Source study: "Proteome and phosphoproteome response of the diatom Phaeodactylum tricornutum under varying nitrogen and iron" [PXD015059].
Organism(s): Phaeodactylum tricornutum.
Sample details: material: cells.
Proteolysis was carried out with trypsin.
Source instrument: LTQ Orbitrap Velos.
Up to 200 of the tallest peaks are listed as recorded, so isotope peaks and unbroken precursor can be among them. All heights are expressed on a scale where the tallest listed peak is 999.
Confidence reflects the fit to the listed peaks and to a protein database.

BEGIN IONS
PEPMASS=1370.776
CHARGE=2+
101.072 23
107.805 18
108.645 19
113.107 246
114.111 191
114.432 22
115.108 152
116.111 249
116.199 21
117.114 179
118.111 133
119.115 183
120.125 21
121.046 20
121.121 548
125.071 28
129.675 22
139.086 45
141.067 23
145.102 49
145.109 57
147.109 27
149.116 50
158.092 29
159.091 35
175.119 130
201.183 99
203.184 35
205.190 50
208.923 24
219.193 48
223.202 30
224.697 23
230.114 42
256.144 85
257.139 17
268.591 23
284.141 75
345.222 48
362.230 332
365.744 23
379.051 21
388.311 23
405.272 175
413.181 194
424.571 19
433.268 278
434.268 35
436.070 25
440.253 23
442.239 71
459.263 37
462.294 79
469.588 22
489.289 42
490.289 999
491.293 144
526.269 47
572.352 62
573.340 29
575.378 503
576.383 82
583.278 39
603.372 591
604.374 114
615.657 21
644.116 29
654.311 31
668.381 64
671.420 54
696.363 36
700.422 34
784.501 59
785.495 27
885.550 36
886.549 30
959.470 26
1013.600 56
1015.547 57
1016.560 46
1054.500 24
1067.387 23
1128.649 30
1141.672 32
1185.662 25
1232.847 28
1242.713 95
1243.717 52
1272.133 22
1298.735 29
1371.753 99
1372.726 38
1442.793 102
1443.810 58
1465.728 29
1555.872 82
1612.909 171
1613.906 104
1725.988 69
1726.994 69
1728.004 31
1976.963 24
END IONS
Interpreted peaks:
101.072,imm. Q
113.107,tag reporter
114.111,tag reporter
115.108,tag reporter
116.111,tag reporter
117.114,tag reporter
118.111,tag reporter
119.115,tag reporter
121.121,tag reporter
158.092,y1-17
159.091,imm. W
175.119,y1
230.114,internal TQ
345.222,y3
362.230,b1
405.272,a2
413.181,internal PWE
433.268,b2
434.268,b2 M+1
442.239,y4-17
459.263,y4
462.294,a3
490.289,b3
491.293,b3 M+1
572.352,y5
575.378,a4
576.383,a4 M+1
603.372,b4
604.374,b4 M+1
671.420,y6
700.422,b5
784.501,y7
885.550,y8
886.549,y8 M+1
1013.600,y9
1015.547,b7
1128.649,b8
1141.672,y10
1185.662,b9
1242.713,y11
1243.717,y11 M+1
1298.735,b10
1442.793,y13
1555.872,y14
1612.909,y15
1613.906,y15 M+1
1725.988,y16
1726.994,y16 M+1
1728.004,y16 M+2
ID: (+304.21)-GAGLPWELGLAETQQTLVLNGLR - 0.99
PTMs: an iTRAQ 8-plex tag on the N-terminus | Chemical formula: C116[13C]7H202N33[15N]O36 | Theoretical neutral mass: 2739.5226 Da | Bonds covered: 19 of 22 | Protein match: glutamate synthase (ferredoxin) (GltX, B7GAZ5) | Position in protein: 1148-1170 | Measured neutral mass: 2739.537 Da | Order not fixed by the main ion series: W6-E7, A11-E12, G21-L22